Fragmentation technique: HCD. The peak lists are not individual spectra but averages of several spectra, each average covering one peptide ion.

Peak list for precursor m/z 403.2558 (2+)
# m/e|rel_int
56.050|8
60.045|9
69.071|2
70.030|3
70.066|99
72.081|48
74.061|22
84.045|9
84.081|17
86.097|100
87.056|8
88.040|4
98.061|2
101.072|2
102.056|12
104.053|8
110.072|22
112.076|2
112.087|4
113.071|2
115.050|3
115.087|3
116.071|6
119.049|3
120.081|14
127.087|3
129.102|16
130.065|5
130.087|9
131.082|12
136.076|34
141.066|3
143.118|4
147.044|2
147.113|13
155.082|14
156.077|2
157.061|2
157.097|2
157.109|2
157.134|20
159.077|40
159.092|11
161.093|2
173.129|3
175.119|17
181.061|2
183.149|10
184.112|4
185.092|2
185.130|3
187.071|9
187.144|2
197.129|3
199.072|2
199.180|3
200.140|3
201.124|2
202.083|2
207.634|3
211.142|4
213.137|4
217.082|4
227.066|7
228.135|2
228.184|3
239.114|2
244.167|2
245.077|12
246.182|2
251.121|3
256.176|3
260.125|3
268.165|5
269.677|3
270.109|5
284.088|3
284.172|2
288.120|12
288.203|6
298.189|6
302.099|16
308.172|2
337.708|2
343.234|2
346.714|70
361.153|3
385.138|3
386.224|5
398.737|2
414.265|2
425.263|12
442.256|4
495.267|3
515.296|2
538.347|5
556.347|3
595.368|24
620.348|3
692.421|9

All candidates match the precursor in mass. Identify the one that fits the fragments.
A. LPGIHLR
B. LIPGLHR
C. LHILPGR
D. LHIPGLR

A. The b and y ions that match come to 11 for A, 4 for B, 3 for C and 4 for D.

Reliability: near certain
Fragment annotation: 86.097: immonium L/I; 70.066: immonium P; 346.714: y6++; 595.368: y5+; 110.072: immonium H; 175.119: y1+; 155.082: internal PG; 425.263: y3+; 183.149: a2+; 692.421: y6+; 298.189: y5++; 288.203: y2+; 538.347: y4+; 268.165: b3+; 112.087: immonium R-NH3; 211.142: b2+; 127.087: internal PG-CO; 269.677: y4++; 157.109: y1-H2O+; 308.172: internal GIH